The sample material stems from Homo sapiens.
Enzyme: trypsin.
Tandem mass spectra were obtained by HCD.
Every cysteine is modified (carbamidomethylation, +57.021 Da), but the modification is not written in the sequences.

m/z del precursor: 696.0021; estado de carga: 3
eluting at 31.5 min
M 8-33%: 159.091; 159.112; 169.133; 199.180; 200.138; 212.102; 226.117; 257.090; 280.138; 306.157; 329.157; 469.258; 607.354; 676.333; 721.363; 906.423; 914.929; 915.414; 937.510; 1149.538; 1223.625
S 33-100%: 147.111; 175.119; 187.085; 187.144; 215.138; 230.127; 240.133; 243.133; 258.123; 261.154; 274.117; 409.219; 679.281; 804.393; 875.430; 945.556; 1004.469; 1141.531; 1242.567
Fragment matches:
mz,ion
175.119,y1 +R
306.157,y2 +M
676.333,y5 +IQE
804.393,y6 +Q
875.430,y7 +A
1004.469,y8 +E
1141.531,y9 +H
1242.567,y10 +T
721.363,y12^2 +AK
914.929,y15^2 +EEE
906.423,y15-NH3^2
240.133,b2-H2O
Sequence: (carb)-TLEEEAKTHEAQIQEMR
P(correct): 99%
Not ruled out: -
Modifications: carbamylation on the N-terminus
Molecular formula: C85H140N26O33S
Bond coverage: 10 of 16
From protein: Myosin-9 (MYH9, P35579)
Location: 1175-1191
Residues the ladder does not order: T1-L2, A6-K7, I13-E15